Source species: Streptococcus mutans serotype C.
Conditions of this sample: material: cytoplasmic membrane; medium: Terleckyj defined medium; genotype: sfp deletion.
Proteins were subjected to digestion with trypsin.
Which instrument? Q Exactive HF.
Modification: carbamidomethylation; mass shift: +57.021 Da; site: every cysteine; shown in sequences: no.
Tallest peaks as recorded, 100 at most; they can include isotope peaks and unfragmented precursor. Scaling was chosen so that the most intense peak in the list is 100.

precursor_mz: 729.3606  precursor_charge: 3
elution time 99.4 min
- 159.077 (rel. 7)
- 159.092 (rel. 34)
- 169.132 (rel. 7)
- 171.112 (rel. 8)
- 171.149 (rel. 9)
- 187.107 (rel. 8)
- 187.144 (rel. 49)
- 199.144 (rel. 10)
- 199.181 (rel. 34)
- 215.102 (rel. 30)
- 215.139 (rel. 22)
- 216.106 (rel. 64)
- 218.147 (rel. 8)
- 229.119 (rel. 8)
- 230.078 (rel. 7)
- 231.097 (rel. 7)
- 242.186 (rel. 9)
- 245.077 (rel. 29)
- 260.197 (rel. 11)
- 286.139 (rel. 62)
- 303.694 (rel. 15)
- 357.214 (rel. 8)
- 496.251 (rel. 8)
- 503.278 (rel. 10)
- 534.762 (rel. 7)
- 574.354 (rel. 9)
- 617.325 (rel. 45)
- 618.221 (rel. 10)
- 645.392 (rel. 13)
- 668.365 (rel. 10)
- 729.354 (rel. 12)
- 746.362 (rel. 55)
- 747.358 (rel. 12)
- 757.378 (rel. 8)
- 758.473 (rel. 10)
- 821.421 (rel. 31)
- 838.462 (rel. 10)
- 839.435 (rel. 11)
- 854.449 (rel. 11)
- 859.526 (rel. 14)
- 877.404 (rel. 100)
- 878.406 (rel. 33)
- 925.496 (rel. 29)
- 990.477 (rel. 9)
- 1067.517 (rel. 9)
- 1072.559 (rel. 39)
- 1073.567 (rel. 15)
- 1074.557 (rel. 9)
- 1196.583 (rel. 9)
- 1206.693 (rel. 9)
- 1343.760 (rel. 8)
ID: ETLKYGFIDEIMENNELK, 90%
Mods: none
Matched intensity: 35%
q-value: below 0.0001
Protein match: ATP-dependent Clp protease proteolytic subunit (clpP, Q8DST7)
Protein positions: 179-196
Organism: Streptococcus mutans
Interpreted peaks:
  260.197 y2
  503.278 y4
  617.325 y5
  746.362 y6
  877.404 y7
  990.477 y8
  231.097 b2
  839.435 b7
  1196.583 b10
  242.186 y2-H2O
  821.421 b7-H2O
  729.354 parent^3
  496.251 int(KYGF)
  878.406 y7 iso1